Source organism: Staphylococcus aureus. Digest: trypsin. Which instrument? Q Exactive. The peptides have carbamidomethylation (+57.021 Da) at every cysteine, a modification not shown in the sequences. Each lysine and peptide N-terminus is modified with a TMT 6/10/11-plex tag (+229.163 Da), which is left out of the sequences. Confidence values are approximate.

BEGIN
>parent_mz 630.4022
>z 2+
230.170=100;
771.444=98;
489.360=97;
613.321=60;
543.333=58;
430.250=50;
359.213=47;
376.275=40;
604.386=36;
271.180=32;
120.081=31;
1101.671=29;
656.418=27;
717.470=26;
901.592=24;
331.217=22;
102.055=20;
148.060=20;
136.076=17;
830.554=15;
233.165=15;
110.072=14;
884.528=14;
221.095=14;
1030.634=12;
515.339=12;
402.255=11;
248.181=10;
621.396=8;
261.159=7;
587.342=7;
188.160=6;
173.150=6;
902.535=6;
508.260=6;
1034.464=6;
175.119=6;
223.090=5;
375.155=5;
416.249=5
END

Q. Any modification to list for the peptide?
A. No, none.

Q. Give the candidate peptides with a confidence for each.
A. EALIDLK
Match confidence: firm, 99%
Close rivals: -

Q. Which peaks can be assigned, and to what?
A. 230.170 [cleaved tag] | 771.444 [b5] | 489.360 [y2] | 543.333 [b3] | 430.250 [b2] | 359.213 [b1] | 376.275 [y1] | 604.386 [y3] | 656.418 [b4] | 717.470 [y4] | 901.592 [y6] | 331.217 [a1] | 102.055 [imm(E)] | 830.554 [y5] | 884.528 [b6] | 515.339 [a3] | 402.255 [a2] | 621.396 [p-H2O^2]

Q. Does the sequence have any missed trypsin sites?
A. There are none.

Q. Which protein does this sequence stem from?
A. HAD family hydrolase (QU38_09790, A0AA40MHR1), residues 106 to 112 (not unique: other genes encoding it, 5).